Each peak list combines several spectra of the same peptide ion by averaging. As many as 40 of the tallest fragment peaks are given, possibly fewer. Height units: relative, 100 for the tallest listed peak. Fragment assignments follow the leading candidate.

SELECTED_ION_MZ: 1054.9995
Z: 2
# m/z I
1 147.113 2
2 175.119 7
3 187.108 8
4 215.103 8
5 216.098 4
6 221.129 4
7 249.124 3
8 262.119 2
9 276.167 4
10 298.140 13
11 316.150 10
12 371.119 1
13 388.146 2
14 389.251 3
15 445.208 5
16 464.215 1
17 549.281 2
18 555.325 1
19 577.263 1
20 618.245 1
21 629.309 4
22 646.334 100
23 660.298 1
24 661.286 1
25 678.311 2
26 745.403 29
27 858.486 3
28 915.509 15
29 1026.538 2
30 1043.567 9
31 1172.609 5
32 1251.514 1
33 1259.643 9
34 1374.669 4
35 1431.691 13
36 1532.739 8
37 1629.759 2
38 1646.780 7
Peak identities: y1 (175.119), y2 (276.167), y3 (389.251), y4 (549.281), y5 (646.334), y6 (745.403), y7 (858.486), y8 (915.509), y9 (1043.567), y10 (1172.609), y11 (1259.643), y12 (1374.669), y13 (1431.691), y14 (1532.739), y15 (1646.780), b2 (215.103), b3 (316.150), b5 (577.263), b6 (678.311), b12 (1251.514), y5-NH3 (629.309), y9-NH3 (1026.538), y15-NH3 (1629.759), b3-H2O (298.140), b4-H2O (445.208), b6-H2O (660.298), b6-NH3 (661.286), a2 (187.108), internal NT (216.098), internal TF-CO (221.129), internal TF (249.124), internal FN (262.119), internal NTGD (388.146), internal TFNT (464.215)
Putative peptide: DVTFNTGDSEQGIVPC(+57.02)LTR
Reliability: 0.99
Elemental formula: C88H141N25O33S
Monoisotopic mass: 2107.9844 Da
Explained intensity: 98%
Bond coverage: 17 of 18
Source protein: Outer membrane usher protein FimD (fimD, P30130)

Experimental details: The analysed material came from Escherichia coli. The spectra were recorded with HCD fragmentation.